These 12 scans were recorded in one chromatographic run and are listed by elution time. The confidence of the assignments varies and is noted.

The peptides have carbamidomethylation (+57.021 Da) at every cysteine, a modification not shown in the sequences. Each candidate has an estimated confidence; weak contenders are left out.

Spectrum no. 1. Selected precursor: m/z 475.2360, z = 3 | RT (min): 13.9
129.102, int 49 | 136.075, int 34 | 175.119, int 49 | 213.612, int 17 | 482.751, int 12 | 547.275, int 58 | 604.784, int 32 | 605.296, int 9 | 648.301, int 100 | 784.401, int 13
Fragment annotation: y1 = 175.119; y7^2 = 482.751; y8^2 = 547.275; y9^2 = 604.784; y10^2 = 648.301; y6-NH3 = 784.401; imm(Y) = 136.075
Best hit: KSDEYNNRIER (confidence 98%)
Elemental formula: C58H94N20O22; Bond coverage: 5 of 10; Organism: Dreissena polymorpha; Stretches of unproven order: Y5-E10

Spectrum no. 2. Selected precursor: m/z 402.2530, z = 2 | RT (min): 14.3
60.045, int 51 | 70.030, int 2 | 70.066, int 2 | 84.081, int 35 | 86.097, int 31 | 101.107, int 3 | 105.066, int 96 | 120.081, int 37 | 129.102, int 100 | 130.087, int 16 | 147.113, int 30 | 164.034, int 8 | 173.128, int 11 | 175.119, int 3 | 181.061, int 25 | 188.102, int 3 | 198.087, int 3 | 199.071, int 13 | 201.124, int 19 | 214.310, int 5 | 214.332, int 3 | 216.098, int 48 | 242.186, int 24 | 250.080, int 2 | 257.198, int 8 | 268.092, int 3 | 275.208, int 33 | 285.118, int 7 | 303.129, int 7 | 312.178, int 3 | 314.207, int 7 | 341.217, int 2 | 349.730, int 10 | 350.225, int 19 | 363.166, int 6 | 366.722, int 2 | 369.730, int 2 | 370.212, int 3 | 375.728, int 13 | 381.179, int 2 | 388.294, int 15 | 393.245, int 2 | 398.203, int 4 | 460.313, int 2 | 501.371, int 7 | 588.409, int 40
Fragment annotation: y1 = 147.113; y2 = 275.208; y3 = 388.294; y4 = 501.371; y5 = 588.409; b2 = 216.098; b3 = 303.129; y1-H2O = 129.102; y1-NH3 = 130.087; y2-H2O = 257.198; y6-H2O^2 = 349.730; y6-NH3^2 = 350.225; b2-H2O = 198.087; b2-NH3 = 199.071; b3-H2O = 285.118; b4-H2O = 398.203; a1 = 60.045; a2 = 188.102; precursor-H2O^2 = 393.245; internal SL-CO = 173.128; internal SL = 201.124; internal LK = 242.186; internal SLL = 314.207; imm(K-NH3) = 84.081; imm(L/I) = 86.097; imm(K) = 101.107
Best hit: SQSLLKK (confidence 85%)
Elemental formula: C35H66N10O11; Bond coverage: 5 of 6; Stretches of unproven order: S1-Q2

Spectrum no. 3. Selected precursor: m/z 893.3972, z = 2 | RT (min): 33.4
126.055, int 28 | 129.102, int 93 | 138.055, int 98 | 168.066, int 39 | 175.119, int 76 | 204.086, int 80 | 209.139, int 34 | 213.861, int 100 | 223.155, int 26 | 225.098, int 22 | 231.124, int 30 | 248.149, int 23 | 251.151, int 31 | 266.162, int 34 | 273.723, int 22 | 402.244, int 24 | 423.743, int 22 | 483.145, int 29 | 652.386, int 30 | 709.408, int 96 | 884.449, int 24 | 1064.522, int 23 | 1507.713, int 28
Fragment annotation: -
Best hit: unassigned

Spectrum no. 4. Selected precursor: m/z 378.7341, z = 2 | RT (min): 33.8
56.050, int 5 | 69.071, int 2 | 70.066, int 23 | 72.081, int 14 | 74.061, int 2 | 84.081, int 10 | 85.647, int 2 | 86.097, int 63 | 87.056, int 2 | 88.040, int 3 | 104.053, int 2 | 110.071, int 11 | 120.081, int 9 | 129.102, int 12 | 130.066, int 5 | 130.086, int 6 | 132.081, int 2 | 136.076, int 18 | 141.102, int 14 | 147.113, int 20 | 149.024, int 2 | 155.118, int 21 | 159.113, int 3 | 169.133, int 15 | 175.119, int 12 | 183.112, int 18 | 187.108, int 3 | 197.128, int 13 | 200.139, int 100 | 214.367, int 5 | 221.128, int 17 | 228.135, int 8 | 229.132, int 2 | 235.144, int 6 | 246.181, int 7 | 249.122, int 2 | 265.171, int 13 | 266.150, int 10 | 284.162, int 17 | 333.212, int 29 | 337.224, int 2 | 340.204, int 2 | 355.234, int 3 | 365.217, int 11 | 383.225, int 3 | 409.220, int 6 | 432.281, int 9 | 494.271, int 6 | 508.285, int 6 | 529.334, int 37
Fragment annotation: y1 = 147.113; y2 = 246.181; y3 = 333.212; y4 = 432.281; y5 = 529.334; y5^2 = 265.171; b2 = 228.135; y1-H2O = 129.102; y1-NH3 = 130.086; a1 = 87.056; a2 = 200.139; internal VS-CO = 159.113; internal PV-CO = 169.133; internal VS = 187.108; internal PV = 197.128; internal PVS-H2O = 266.150; internal PVS = 284.162; imm(P) = 70.066; imm(V) = 72.081; imm(K-NH3) = 84.081; imm(L/I) = 86.097
Best hit: NIPVSVK (confidence 85%)
Elemental formula: C34H61N9O10; Bond coverage: 5 of 6; Organism: Dreissena polymorpha; Stretches of unproven order: N1-I2

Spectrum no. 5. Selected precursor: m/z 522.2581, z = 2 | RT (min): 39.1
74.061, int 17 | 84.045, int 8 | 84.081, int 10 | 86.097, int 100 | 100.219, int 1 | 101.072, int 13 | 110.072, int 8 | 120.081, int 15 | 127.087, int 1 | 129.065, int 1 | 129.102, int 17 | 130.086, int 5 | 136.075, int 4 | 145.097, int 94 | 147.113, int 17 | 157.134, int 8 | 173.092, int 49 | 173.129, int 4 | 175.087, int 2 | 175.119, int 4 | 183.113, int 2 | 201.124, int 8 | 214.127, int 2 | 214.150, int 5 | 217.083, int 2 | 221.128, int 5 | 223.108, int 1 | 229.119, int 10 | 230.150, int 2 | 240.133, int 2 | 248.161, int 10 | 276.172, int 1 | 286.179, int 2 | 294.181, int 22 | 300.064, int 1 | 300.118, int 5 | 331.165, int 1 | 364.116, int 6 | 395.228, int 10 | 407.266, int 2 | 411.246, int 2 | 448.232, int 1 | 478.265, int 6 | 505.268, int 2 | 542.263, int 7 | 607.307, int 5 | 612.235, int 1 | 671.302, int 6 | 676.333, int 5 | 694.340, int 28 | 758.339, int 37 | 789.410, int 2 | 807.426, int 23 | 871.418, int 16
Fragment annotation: y1 = 147.113; y2 = 248.161; y3 = 395.228; y4 = 542.263; y5 = 671.302; y6 = 758.339; y7 = 871.418; b2 = 173.092; b3 = 286.179; y1-H2O = 129.102; y1-NH3 = 130.086; y2-H2O = 230.150; y4-CH4SO = 478.265; y5-CH4SO = 607.307; y6-CH4SO = 694.340; y7-CH4SO = 807.426; a1 = 74.061; a2 = 145.097; internal IS-CO = 173.129; internal IS-H2O = 183.113; internal IS = 201.124; internal SE = 217.083; internal SEM[+15.9949] = 364.116; imm(E-H2O) = 84.045; imm(K-NH3) = 84.081; imm(L/I) = 86.097; imm(F) = 120.081
Best hit: TAISEM[+15.9949]FTK (confidence 99%)
Elemental formula: C45H74N10O16S; Bond coverage: 7 of 8; Organism: Dreissena polymorpha; Stretches of unproven order: T1-A2

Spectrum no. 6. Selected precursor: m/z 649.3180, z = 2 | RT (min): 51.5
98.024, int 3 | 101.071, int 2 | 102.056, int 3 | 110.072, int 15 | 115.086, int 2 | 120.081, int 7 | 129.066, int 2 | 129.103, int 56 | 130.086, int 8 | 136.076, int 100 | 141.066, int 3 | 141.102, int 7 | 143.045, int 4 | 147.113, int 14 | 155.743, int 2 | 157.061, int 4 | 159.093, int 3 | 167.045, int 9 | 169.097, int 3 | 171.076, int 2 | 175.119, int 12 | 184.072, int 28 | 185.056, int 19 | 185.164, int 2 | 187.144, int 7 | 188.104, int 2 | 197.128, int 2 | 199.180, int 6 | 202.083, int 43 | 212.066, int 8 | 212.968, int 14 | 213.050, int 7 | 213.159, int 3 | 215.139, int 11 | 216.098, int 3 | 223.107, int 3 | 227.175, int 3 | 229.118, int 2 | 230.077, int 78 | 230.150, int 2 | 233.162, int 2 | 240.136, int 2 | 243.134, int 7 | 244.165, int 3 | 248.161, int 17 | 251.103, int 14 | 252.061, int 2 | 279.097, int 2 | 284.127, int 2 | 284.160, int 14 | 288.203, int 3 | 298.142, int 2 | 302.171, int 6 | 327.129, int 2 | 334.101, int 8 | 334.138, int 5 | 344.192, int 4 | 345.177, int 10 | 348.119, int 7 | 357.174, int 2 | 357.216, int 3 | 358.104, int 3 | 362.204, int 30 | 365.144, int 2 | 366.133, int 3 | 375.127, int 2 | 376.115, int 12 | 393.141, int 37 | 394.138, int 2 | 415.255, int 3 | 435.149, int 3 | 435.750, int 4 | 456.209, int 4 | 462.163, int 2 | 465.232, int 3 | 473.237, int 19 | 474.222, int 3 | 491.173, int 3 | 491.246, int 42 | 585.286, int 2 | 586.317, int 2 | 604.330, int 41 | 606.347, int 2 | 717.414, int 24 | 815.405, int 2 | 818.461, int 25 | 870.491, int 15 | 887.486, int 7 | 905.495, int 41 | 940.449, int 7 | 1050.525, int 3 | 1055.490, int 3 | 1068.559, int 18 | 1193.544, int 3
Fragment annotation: y1 = 147.113; b2 = 215.139; b3 = 362.204; b4 = 491.246; b5 = 604.330; y1-H2O = 129.103; y1-NH3 = 130.086; b2-H2O = 197.128; b3-H2O = 344.192; b4-H2O = 473.237; b5-H2O = 586.317; a2 = 187.144; imm(E) = 102.056; imm(F) = 120.081
Best hit: TIFELNCCIK (confidence 30%)

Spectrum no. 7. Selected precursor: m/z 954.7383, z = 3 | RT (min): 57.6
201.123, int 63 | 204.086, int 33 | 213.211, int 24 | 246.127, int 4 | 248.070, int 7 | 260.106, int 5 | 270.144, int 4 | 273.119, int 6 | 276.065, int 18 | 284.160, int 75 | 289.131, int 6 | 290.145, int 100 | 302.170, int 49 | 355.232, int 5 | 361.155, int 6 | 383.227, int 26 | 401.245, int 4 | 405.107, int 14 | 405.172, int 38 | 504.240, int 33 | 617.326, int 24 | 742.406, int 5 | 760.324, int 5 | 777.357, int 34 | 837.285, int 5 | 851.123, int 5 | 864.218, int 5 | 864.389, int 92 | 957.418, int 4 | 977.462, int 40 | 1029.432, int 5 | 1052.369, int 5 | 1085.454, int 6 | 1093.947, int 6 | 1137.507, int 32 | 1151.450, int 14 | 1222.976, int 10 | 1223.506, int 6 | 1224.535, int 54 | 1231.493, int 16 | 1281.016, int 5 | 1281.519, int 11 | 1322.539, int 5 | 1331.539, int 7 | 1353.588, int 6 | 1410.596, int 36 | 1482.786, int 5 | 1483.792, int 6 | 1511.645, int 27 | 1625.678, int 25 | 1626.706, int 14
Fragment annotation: y2 = 290.145; y3 = 405.172; y4 = 504.240; y5 = 617.326; y6 = 777.357; y7 = 864.389; y8 = 977.462; y9 = 1137.507; y10 = 1224.535; y11 = 1353.588; y12 = 1410.596; y13 = 1511.645; y14 = 1625.678; y16^2 = 957.418; y18^2 = 1029.432; y19^2 = 1093.947; y20^2 = 1151.450; y21^2 = 1231.493; y22^2 = 1281.016; y23^2 = 1331.539; b2 = 201.123; b3 = 302.170; b4 = 401.245; y2-NH3 = 273.119; y6-NH3 = 760.324; y19-NH3^2 = 1085.454; y21-NH3^2 = 1222.976; y23-H2O^2 = 1322.539; b3-H2O = 284.160; b4-H2O = 383.227; internal SC = 248.070; internal VC = 260.106; internal CD = 276.065; internal CK = 289.131; internal TVC = 361.155; internal CDE = 405.107; y22^2 M+1 = 1281.519
Best hit: SITVCDESGCKNTGESCLSCIVDDR (confidence 99%)
Elemental formula: C110H184N34O47S4; Bond coverage: 20 of 24; Organism: Dreissena polymorpha; Stretches of unproven order: S1-I2, S8-G9, C10-K11, D24-R25

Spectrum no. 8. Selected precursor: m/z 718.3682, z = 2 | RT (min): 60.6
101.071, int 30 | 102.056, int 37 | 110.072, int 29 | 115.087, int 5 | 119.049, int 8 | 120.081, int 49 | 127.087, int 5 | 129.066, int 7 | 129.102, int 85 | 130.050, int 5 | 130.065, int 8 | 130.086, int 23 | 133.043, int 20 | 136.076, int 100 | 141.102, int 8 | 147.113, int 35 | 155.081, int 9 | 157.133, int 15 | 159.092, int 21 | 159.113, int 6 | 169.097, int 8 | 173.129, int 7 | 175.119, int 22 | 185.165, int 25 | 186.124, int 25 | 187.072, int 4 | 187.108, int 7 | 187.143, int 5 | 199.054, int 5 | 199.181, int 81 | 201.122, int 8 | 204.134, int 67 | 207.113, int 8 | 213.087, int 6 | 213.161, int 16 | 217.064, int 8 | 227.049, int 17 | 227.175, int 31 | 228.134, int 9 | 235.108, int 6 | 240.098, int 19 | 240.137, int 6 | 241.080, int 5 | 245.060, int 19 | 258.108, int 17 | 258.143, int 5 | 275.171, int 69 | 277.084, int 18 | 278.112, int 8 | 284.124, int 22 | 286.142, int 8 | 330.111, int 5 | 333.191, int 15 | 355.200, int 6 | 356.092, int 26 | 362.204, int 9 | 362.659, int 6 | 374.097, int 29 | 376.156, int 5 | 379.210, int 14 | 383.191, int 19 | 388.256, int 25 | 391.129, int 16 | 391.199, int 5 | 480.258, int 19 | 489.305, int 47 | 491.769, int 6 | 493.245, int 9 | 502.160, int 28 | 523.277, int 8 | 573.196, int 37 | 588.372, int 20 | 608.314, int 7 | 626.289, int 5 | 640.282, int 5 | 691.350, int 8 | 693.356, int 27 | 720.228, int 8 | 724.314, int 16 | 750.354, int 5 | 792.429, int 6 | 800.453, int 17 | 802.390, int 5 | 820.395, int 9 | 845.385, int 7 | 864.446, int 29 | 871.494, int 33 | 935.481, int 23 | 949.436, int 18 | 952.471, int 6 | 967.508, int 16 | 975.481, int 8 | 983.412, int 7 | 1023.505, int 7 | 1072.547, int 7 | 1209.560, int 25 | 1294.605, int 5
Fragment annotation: y1 = 147.113; y2 = 275.171; y3 = 362.204; y4 = 493.245; y6 = 693.356; y7 = 792.429; y8 = 952.471; y9 = 1023.505; y11 = 1209.560; b2 = 227.175; y1-H2O = 129.102; y1-NH3 = 130.086; y2-NH3 = 258.143; b6-H2O = 626.289; a2 = 199.181; imm(Q) = 101.071; imm(C(cam)) = 133.043
Best hit: LIADACVSIMSQK (confidence 99%)
Elemental formula: C60H106N16O20S2; Bond coverage: 9 of 12; Organism: Dreissena polymorpha; Stretches of unproven order: A3-D4, S8-I9

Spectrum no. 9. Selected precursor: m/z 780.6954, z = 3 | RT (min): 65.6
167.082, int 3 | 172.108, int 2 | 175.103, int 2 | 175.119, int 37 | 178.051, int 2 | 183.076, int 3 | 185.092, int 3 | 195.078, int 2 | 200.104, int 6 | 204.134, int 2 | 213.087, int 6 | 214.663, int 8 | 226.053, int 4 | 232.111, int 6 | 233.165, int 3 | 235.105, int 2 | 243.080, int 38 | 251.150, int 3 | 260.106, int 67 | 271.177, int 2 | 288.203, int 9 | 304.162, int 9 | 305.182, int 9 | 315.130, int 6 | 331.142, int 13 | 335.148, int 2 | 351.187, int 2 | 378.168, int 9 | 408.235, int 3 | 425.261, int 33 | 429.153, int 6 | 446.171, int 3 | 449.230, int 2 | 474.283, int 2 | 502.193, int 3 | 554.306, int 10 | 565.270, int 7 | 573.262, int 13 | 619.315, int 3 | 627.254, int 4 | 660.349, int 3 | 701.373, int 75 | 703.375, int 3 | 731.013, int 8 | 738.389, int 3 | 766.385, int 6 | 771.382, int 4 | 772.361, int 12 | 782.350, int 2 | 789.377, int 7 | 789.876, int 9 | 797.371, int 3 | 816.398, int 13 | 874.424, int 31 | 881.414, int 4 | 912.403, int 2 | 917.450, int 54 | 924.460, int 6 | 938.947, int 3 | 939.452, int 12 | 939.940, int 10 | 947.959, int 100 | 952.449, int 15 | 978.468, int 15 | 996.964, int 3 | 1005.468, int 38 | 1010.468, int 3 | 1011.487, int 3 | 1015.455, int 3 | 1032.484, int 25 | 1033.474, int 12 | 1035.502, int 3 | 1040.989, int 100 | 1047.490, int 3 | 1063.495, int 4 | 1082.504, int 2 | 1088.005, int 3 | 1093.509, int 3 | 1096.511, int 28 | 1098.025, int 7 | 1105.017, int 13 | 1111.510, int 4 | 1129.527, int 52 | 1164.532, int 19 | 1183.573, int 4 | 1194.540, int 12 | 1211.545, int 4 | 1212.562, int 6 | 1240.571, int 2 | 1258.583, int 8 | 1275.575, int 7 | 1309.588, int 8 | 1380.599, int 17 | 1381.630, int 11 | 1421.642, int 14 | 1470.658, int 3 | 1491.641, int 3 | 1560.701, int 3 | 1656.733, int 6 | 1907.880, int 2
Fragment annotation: -
Best hit: unknown

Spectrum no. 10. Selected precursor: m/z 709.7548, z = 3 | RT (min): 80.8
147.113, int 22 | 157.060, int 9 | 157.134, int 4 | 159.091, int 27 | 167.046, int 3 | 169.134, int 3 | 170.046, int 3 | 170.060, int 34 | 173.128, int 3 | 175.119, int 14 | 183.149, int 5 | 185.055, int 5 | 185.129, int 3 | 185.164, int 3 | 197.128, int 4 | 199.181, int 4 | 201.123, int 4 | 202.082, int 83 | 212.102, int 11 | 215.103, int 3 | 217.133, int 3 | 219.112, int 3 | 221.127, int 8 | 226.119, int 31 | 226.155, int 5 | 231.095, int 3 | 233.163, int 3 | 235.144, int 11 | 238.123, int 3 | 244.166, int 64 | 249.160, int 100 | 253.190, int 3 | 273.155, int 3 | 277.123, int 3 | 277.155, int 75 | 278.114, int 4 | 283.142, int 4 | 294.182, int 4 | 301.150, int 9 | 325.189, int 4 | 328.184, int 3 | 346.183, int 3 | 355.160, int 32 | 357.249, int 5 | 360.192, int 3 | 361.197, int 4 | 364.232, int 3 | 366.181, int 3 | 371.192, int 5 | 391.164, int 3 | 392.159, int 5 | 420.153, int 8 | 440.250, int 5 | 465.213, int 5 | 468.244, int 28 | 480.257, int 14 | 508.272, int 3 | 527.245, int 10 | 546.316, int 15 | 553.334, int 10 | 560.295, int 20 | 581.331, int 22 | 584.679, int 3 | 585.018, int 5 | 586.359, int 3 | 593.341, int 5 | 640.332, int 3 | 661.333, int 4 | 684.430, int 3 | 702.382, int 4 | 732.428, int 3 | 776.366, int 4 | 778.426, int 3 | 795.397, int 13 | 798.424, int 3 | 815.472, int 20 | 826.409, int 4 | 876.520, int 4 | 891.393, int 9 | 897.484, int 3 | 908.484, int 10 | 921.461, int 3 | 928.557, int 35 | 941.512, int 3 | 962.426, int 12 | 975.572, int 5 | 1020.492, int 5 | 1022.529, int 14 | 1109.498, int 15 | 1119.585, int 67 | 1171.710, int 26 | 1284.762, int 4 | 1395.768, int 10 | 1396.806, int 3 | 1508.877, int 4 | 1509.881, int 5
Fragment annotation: y1 = 147.113; y2 = 244.166; y3 = 357.249; y6 = 684.430; y10 = 1171.710; y10^2 = 586.359; y15^2 = 876.520; y15^3 = 584.679; b2 = 277.155; y2-H2O = 226.155; y13-NH3 = 1509.881; a2 = 249.160; internal VPQ = 325.189; internal DVI = 328.184; internal PQE = 355.160; internal YVP = 360.192; internal QEL = 371.192; internal PQEL = 468.244; internal PQELL = 581.331; internal PVYKDV = 702.382; y15^3 M+1 = 585.018
Best hit: LYVPQELLPVYKDVIIPK (confidence 90%)
Elemental formula: C104H167N21O26; Bond coverage: 7 of 17; Organism: Dreissena polymorpha; Stretches of unproven order: L1-Y2, P4-L8, P9-K12, D13-I15

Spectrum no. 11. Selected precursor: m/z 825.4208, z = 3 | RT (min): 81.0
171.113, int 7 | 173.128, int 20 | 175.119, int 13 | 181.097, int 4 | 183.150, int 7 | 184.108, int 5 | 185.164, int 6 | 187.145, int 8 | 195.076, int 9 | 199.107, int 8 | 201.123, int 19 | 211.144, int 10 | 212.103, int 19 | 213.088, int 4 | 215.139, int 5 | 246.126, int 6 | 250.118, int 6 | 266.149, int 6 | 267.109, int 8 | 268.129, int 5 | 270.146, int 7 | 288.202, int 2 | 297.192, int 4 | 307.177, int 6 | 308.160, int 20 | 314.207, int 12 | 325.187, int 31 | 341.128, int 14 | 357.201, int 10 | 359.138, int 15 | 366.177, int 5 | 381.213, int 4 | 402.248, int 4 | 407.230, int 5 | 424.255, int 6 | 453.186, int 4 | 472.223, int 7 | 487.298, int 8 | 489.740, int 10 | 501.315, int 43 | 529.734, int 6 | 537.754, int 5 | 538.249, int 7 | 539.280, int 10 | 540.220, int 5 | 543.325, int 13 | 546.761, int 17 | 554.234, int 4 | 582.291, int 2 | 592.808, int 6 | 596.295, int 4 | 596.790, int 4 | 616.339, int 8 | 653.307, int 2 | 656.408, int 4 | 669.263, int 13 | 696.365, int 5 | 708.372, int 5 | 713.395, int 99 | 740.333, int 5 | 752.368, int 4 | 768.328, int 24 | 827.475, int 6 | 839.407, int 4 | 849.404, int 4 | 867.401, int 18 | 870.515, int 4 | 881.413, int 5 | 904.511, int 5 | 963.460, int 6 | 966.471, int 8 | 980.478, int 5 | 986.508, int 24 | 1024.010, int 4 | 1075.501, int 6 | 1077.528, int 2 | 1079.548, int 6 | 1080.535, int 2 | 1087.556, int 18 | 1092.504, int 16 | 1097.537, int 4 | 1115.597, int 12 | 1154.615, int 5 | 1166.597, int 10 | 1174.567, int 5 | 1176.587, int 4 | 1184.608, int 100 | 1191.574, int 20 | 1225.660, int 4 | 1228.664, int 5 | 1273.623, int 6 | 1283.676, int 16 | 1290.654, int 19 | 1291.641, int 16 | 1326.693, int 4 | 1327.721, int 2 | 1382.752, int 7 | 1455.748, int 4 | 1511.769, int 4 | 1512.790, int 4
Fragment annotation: y1 = 175.119; y2 = 288.202; y3 = 402.248; y4 = 501.315; y5 = 616.339; y6 = 713.395; y6^2 = 357.201; y8 = 986.508; y9 = 1087.556; y10 = 1184.608; y10^2 = 592.808; y11 = 1283.676; y12 = 1382.752; y13 = 1511.769; b2 = 212.103; b3 = 325.187; b4 = 424.255; b5 = 539.280; b8 = 963.460; b9 = 1092.504; b9^2 = 546.761; b10 = 1191.574; b10^2 = 596.295; b11 = 1290.654; y6-NH3 = 696.365; y10-H2O = 1166.597; b2-NH3 = 195.076; b3-H2O = 307.177; b3-NH3 = 308.160; b4-NH3 = 407.230; b9-H2O^2 = 537.754; b9-NH3^2 = 538.249; b10-NH3 = 1174.567; b11-NH3 = 1273.623; a2 = 184.108; a3 = 297.192; internal PT-CO = 171.113; internal PT-H2O = 181.097; internal PL-CO = 183.150; internal PT = 199.107; internal PL = 211.144; internal PD = 213.088; internal HE = 267.109; internal PTC-H2O = 341.128; internal PTC = 359.138; internal HEV = 366.177; internal WHE = 453.186; internal PTCL = 472.223; internal DTWH = 540.220; internal TWHE = 554.234
Best hit: NPLVDTWHEVVPTCLPDVNLR (confidence 99%)
Elemental formula: C110H172N30O33S; Bond coverage: 16 of 20; Organism: Dreissena polymorpha; Stretches of unproven order: N1-P2, T6-H8, C14-L15

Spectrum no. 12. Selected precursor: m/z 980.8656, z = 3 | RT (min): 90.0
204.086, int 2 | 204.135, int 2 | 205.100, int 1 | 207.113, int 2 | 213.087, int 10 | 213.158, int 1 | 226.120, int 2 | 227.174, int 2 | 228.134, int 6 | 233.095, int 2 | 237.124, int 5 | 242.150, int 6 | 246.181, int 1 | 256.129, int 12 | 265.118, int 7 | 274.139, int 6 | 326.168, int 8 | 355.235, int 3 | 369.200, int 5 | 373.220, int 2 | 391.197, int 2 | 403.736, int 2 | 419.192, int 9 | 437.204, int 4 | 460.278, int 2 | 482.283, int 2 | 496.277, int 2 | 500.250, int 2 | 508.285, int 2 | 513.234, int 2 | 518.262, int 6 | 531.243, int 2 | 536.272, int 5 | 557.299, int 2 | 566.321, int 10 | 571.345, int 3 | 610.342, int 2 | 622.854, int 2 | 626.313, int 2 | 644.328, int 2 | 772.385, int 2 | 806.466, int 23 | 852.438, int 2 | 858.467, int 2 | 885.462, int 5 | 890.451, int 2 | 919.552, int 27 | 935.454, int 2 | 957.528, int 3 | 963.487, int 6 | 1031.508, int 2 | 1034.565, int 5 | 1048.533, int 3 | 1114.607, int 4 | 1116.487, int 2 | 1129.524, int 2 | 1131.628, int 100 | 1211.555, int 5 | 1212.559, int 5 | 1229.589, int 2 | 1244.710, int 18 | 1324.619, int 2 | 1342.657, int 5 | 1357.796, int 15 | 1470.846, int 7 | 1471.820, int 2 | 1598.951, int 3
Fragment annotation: -
Best hit: no reliable match

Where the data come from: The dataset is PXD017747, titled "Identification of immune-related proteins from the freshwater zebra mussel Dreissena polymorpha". Taxonomy: Dreissena polymorpha. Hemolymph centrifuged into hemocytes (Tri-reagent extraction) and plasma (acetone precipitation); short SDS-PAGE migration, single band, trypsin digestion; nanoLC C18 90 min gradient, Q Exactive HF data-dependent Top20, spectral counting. Proteins were cut into peptides with trypsin. Analysis was carried out on Q Exactive HF.